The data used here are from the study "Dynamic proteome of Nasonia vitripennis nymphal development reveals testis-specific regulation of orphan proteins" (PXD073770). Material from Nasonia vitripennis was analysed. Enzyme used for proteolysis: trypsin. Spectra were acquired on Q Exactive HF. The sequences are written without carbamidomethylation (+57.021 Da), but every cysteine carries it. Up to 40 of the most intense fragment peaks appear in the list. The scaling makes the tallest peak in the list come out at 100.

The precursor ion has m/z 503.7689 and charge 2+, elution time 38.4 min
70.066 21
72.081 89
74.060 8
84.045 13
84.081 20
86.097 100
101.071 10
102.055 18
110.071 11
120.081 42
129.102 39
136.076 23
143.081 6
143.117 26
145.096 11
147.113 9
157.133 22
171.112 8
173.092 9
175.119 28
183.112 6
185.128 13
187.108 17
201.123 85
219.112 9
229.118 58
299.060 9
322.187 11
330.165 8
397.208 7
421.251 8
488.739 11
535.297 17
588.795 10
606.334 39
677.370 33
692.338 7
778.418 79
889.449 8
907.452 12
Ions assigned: 72.081 = imm. V; 74.060 = imm. T; 84.045 = imm. E-H2O; 102.055 = imm. E; 120.081 = imm. F; 143.081 = AA internal; 145.096 = TA-CO internal; 173.092 = TA internal; 175.119 = y1; 201.123 = a2; 229.118 = b2; 322.187 = y2; 330.165 = b3; 421.251 = y3; 535.297 = y4; 606.334 = y5; 677.370 = y6; 778.418 = y7; 889.449 = y8-H2O; 907.452 = y8
Leading candidate: VETAANVFR, probability 0.99
Molecular formula: C44H71N13O14; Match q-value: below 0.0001; Protein match: proteasome endopeptidase complex (100120560, A0A7M7LLJ9); Position in protein: 107-115; Residues the ladder does not order: none